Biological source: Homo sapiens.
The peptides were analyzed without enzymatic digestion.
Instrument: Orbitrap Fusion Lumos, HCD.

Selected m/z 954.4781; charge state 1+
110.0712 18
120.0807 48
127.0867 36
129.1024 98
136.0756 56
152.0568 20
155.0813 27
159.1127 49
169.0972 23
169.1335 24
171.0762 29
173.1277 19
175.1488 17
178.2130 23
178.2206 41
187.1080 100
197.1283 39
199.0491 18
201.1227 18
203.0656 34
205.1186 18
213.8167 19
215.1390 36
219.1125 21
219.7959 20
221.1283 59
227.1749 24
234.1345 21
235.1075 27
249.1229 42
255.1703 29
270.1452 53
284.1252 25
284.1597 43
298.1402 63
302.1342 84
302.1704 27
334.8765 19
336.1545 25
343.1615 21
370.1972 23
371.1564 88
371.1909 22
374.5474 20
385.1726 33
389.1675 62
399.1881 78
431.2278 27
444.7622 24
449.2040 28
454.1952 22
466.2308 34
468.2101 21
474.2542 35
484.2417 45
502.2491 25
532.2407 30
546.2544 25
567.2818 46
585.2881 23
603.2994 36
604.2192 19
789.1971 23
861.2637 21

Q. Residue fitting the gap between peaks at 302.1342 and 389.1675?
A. The gap equals 87.0333 and corresponds to serine (S), which has a residue mass of 87.0320.

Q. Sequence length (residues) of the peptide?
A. Peptide length = 9 residues.

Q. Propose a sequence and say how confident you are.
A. {"SVDSLTFSV": 0.99}

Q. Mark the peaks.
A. y(2) (205.1186) | b(2) (187.1080) | b(3) (302.1342) | b(4) (389.1675) | b(5) (502.2491) | b(6) (603.2994) | b(4)-H2O (371.1564) | b(5)-H2O (484.2417) | b(6)-H2O (585.2881) | a(2) (159.1127) | a(5) (474.2542) | internal SLT-H2O (284.1597) | internal SLT (302.1704) | internal TFS (336.1545) | imm(F) (120.0807)